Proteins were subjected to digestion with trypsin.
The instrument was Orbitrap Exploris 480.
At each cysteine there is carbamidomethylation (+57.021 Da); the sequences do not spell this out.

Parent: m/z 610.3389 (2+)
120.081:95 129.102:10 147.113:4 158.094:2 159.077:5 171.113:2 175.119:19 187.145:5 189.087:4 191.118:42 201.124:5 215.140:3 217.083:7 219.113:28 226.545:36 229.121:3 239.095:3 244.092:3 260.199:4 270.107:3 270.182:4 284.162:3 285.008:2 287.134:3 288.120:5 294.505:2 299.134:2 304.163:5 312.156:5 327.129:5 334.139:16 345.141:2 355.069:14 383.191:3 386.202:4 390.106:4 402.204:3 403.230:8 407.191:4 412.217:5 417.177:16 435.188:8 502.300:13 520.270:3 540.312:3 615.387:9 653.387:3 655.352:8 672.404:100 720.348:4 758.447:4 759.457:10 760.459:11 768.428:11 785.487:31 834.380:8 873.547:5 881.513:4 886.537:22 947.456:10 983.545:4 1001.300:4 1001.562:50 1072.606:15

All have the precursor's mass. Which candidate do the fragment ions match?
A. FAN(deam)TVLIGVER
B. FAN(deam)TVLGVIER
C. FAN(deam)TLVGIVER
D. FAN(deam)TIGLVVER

The answer is D, FAN(deam)TIGLVVER. The b and y ions that match come to 10 for A, 9 for B, 11 for C and 13 for D.

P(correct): 99%
Peaks accounted for: 120.08: imm. F, 158.09: y1-NH3, 171.11: int. IG, 175.12: y1, 187.15: int. TI-CO, 189.09: int. N(deam)T-CO, 191.12: a2, 201.12: int. VE-CO, 215.14: int. TI, 217.08: int. N(deam)T, 219.11: b2, 229.12: int. VE, 270.11: int. AN(deam)T-H2O, 270.18: int. GLV, 287.13: y2-NH3, 288.12: int. AN(deam)T, 304.16: y2, 334.14: b3, 386.20: y3-NH3, 403.23: y3, 407.19: a4, 417.18: b4-H2O, 435.19: b4, 502.30: y4, 615.39: y5, 672.40: y6, 785.49: y7, 886.54: y8, 983.55: y9-H2O, 1001.56: y9, 1072.61: y10